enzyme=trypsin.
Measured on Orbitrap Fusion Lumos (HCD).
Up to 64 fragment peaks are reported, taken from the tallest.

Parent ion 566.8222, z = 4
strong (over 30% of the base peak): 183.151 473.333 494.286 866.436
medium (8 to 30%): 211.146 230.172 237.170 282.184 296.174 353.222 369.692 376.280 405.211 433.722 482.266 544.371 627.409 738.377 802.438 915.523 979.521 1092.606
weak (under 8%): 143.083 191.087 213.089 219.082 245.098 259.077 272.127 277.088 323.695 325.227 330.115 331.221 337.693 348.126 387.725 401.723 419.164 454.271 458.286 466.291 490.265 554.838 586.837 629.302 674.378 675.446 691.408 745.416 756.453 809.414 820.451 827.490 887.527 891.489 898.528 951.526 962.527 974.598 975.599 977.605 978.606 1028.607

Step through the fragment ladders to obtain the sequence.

The precursor's neutral mass is 2263.260 Da, given m/z 566.8222 and charge 4+.

Series: y; read from: C-terminus; start: water plus a proton (19.018):
y1 376.280: +357.262 = K(+229.16)
y2 473.333: +97.053 = P
y3 544.371: +71.038 = A
y4 691.408: +147.037 = M(+15.99)
y5 820.451: +129.043 = E
y6 891.489: +71.038 = A
y7 962.527: +71.038 = A
Step from the last y ion to MH+: 1301.74 = residues not identified by this step

b ladder, starting at 1.007 for a proton, read from the N-terminus:
b1 331.221: +330.214 = T with the terminal +229.16
b2 494.286: +163.065 = Y
b4 738.377: +244.091 = a gap, perhaps M(+15.99) + P
b5 809.414: +71.037 = A
b6 866.436: +57.022 = G
b7 979.521: +113.085 = L/I
b8 1092.606: +113.085 = L/I

Joining the ladders at b 1092.606 and y 962.527: 210.14 = a gap, perhaps L/I + P

Together the steps give [TMT6plex]-TY[244.091 Da]AGLL[210.14 Da]AAEM[Oxidation]APK[TMT6plex], with each open stretch written as its mass. Any L could be I.

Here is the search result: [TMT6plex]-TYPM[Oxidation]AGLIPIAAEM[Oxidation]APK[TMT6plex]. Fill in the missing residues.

244.091: PM[Oxidation], 244.088 by calculation
210.14: PI, 210.137 by calculation
Peptide mass: 2263.236 Da (calculated).

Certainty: 0.99
Assigned peaks: y2 (473.333), b2 (494.286), b6 (866.436), int. IP-28 (183.151), b7 (979.521), y1 (376.280), int. PIA (282.184), y3 (544.371), int. IP (211.146), intact tag (230.172), y2(2+) (237.170), y5-18 (802.438), b4 (738.377), b8 (1092.606), b7-64 (915.523), int. PIAA (353.222), y4-64 (627.409), int. PIAAE (482.266), a7 (951.526), y7-64 (898.528), y4 (691.408), b1 (331.221), y5-18(2+) (401.723), y6-64 (827.490), b8-64 (1028.607), y5-64 (756.453), a2 (466.291), y4-17(2+) (337.693), int. EM[Oxidation] (277.088), y7 (962.527), y6 (891.489), int. AEM[Oxidation] (348.126), int. EM[Oxidation]-18 (259.077), b5 (809.414), y4-17 (674.378), int. M[Oxidation]A-28 (191.087), int. AAEM[Oxidation] (419.164), y5 (820.451), int. AEM[Oxidation]-18 (330.115), int. PIAAEM[Oxidation] (629.302), y9(2+) (586.837), b5-64 (745.416), int. AAE (272.127), int. PM[Oxidation] (245.098), int. AA (143.083), y9-64(2+) (554.838), int. M[Oxidation]A (219.082)